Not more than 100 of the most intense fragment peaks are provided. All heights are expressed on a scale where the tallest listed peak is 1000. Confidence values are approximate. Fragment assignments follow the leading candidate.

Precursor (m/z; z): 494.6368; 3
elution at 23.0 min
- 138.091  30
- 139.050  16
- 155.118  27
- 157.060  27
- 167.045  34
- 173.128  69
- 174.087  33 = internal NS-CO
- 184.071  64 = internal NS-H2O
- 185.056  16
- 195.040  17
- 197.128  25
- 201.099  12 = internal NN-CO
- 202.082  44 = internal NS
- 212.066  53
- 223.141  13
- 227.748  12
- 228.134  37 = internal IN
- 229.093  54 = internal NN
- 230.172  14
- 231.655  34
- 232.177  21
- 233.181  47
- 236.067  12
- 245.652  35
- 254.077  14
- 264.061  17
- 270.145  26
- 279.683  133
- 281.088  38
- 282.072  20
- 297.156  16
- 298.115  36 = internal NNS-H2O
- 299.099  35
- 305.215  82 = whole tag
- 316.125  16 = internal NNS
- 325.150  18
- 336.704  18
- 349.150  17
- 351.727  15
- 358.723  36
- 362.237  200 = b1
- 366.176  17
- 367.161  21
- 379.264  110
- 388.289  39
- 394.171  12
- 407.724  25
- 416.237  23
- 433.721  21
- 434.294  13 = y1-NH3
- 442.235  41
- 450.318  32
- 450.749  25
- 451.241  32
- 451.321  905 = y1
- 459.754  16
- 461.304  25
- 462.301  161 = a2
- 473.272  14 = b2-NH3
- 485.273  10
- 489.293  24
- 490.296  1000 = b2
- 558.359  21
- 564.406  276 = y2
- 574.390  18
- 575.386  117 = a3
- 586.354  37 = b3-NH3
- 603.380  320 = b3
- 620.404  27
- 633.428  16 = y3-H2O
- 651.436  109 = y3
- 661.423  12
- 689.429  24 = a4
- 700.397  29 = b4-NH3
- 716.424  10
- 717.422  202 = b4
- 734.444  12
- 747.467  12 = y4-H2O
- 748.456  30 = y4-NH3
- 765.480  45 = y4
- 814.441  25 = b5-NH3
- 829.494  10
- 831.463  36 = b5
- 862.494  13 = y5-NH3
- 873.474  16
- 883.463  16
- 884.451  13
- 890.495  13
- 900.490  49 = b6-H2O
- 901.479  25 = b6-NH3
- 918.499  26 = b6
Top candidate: [TMTpro]-GQINNSIK[TMTpro] (99%)
Mods: a TMTpro tag on the N-terminus and a TMTpro tag on K8
Molecular formula: C52[13C]14H114N14[15N]4O19
Calculated monoisotopic mass: 1480.8859 Da
Error: +1.8 ppm
Organism: Homo sapiens
Neutral mass: 1480.889 Da

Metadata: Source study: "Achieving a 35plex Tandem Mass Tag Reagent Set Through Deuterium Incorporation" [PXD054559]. The sample under study is from Homo sapiens. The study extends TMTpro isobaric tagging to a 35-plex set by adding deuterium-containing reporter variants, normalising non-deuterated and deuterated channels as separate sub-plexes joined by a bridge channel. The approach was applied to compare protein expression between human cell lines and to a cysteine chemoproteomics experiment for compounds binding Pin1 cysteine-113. The sample: material: cells. Proteins were digested with trypsin. Spectra were acquired by HCD fragmentation.